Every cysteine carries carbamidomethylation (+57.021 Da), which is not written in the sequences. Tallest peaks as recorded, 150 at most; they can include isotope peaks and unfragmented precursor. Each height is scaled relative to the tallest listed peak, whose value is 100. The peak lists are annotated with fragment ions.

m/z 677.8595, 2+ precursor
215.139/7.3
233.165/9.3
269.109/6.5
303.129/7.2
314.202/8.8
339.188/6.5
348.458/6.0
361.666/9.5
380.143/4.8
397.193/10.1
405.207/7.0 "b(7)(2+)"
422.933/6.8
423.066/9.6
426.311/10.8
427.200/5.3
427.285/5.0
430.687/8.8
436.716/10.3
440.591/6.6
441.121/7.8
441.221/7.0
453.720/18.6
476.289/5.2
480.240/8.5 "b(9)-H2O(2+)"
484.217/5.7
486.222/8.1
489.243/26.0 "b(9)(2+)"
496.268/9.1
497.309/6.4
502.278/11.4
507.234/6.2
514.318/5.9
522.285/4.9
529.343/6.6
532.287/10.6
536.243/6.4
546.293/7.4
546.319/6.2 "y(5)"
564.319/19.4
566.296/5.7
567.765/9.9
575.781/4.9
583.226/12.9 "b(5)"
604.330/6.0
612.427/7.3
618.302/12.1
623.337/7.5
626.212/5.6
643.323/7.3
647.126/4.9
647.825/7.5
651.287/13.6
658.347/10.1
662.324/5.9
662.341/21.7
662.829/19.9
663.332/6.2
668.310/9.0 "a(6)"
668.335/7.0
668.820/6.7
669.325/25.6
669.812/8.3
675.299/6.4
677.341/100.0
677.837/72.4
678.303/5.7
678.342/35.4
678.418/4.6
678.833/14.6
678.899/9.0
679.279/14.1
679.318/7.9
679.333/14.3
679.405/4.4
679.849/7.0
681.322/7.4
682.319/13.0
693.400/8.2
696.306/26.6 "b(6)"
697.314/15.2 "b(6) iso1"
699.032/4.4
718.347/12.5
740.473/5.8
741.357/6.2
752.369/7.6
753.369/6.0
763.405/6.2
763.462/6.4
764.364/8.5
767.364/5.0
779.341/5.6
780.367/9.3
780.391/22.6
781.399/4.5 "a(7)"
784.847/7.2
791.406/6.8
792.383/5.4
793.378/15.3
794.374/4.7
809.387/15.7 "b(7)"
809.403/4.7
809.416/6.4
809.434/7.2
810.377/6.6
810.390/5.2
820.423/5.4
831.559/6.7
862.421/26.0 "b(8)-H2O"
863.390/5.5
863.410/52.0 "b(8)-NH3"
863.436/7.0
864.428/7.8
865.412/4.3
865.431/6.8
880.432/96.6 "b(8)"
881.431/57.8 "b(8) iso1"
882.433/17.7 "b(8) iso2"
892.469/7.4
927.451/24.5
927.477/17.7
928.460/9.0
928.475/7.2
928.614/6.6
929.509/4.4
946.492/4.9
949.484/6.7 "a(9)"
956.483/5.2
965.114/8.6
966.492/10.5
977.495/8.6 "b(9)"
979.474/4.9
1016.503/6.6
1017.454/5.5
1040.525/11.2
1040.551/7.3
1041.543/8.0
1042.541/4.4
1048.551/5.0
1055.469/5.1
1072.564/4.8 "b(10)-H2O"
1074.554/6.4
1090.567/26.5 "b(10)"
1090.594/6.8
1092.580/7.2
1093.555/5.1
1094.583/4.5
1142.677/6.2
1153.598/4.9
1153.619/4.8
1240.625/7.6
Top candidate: QGMHELLAPIVF, probability 98%
Modifications: none | Monoisotopic mass: 1353.7115 Da | Share of listed intensity explained: 26% | Cleavages seen: 6 of 11 | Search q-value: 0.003 | Protein's organism: Homo sapiens | Neutral mass: 1353.704 Da | Cleavage: one end was not made by the enzyme | Order taken from the database: Q1-E5, V11-F12

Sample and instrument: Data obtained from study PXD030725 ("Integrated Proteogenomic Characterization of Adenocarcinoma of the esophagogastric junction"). Sample: Homo sapiens. Recorded for this sample: material: esophagogastric junction tissue. For digestion, trypsin was used. Data were collected on autoflex.